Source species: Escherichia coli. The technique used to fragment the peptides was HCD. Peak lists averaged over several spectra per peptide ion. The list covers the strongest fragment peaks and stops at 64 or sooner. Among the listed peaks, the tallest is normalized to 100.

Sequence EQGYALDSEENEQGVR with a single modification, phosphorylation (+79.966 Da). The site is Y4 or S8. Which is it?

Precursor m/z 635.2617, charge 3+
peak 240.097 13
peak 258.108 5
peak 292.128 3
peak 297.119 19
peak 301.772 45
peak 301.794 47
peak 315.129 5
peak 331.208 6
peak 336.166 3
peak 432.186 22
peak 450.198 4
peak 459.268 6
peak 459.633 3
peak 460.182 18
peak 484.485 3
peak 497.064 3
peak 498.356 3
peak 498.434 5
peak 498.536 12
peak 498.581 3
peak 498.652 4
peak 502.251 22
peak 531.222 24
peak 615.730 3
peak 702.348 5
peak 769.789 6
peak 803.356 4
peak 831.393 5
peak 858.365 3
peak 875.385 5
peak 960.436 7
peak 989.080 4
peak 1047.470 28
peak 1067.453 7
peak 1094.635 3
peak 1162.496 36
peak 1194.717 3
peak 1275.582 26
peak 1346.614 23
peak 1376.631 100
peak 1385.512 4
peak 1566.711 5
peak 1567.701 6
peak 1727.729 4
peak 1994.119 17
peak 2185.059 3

Answer: Y4 (EQGY(+79.97)ALDSEENEQGVR). Looking at y9 at 1047.470, y10 at 1162.496 and y11 at 1275.582, the match is with Y4, not with S8.

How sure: very likely, 90%
Close rivals: EQGYALDS(+79.97)EENEQGVR (long shot, 10%)
Marked peaks for the leading candidate: 1162.496 is y10, 1047.470 is y9, 1275.582 is y11, 1346.614 is y12, 297.119 is b3-H2O, 240.097 is b2-H2O, 960.436 is y8, 331.208 is y3, 459.268 is y4, 258.108 is b2, 315.129 is b3, 831.393 is y7, 702.348 is y6